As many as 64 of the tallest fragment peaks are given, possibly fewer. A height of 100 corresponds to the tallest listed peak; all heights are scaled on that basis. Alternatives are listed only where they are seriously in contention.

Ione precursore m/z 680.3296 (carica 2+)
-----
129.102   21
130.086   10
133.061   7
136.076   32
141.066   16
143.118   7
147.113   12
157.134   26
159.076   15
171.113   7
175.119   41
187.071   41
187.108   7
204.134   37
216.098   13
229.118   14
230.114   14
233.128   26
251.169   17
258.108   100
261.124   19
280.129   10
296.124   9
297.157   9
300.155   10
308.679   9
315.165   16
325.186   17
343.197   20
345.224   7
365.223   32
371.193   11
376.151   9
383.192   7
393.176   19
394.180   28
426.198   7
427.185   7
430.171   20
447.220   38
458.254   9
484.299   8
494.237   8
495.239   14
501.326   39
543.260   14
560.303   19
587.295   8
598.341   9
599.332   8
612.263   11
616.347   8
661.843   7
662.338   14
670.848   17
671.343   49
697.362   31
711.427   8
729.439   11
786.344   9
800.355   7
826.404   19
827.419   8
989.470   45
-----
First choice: ADAIYEHINEGK (very high, 99%)
Mods: none; Molecular formula: C59H90N16O21; Theoretical neutral mass: 1358.6466 Da; Precursor error: -1.5 ppm; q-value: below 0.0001; Source protein: Cytochrome b-c1 complex subunit 9 (Uqcr10, Q8R1I1); Location: 40-51; Protein's organism: Mus musculus; Measured neutral mass: 1358.645 Da; Residues the ladder does not order: A1-D2, N9-E10
Fragment annotation:
m/z 129.102: y1-H2O
m/z 130.086: y1-NH3
m/z 136.076: imm. Y
m/z 147.113: y1
m/z 159.076: a2
m/z 187.071: b2
m/z 187.108: y2-NH3
m/z 204.134: y2
m/z 230.114: a3
m/z 258.108: b3
m/z 300.155: internal DAI
m/z 315.165: y3-H2O
m/z 343.197: a4
m/z 371.193: b4
m/z 430.171: internal YEH
m/z 447.220: y4
m/z 494.237: internal EHIN
m/z 495.239: y8 2+
m/z 543.260: internal IYEH
m/z 560.303: y5
m/z 587.295: y10 2+
m/z 697.362: y6
m/z 800.355: b7
m/z 826.404: y7
m/z 989.470: y8

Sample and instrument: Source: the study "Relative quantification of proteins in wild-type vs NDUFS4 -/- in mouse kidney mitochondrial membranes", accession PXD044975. organism=Mus musculus. Experimental condition: material: kidney mitochondrial membranes; genotype: Ndufs4 knockout (-/-); health: Leigh syndrome model; time: age 4-5 weeks. Digestion: trypsin. Recorded with HCD fragmentation (instrument: Q Exactive HF).